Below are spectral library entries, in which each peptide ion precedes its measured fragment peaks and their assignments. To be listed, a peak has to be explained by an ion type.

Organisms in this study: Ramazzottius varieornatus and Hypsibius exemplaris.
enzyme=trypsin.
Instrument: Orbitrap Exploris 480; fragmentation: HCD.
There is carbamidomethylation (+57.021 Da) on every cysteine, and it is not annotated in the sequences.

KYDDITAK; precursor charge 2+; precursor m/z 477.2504
peak 129.102 / 999 = y1-H2O
peak 825.400 / 759 = y7
peak 662.337 / 378 = y6
peak 147.113 / 331 = y1
peak 468.737 / 272 = precursor-NH3 2+
peak 218.150 / 238 = y2
peak 319.198 / 222 = y3
peak 130.086 / 199 = y1-NH3
peak 136.076 / 121 = imm Y
peak 432.283 / 117 = y4
peak 394.126 / 108 = internal YDD
peak 547.310 / 99 = y5
peak 522.222 / 98 = b4
peak 807.390 / 88 = b7
peak 101.107 / 75 = a1
peak 505.195 / 68 = b4-NH3
peak 635.305 / 43 = b5
peak 201.124 / 43 = y2-NH3
peak 200.140 / 41 = y2-H2O
peak 607.311 / 39 = a5
peak 407.194 / 36 = b3
peak 445.195 / 36 = internal DDIT
peak 790.371 / 33 = b7-NH3
peak 736.347 / 31 = b6
peak 507.212 / 30 = internal YDDI
peak 292.166 / 28 = b2
peak 274.156 / 22 = y5 2+
peak 344.147 / 21 = internal DDI
peak 215.138 / 21 = internal IT
peak 275.139 / 21 = b2-NH3
peak 789.375 / 20 = b7-H2O
peak 359.675 / 20 = b6-H2O 2+
peak 468.247 / 17 = precursor-H2O 2+
peak 264.171 / 17 = a2
peak 618.277 / 16 = b5-NH3
peak 504.204 / 14 = b4-H2O
peak 173.092 / 14 = internal TA
peak 229.118 / 13 = internal DI
How sure: almost certain, 99%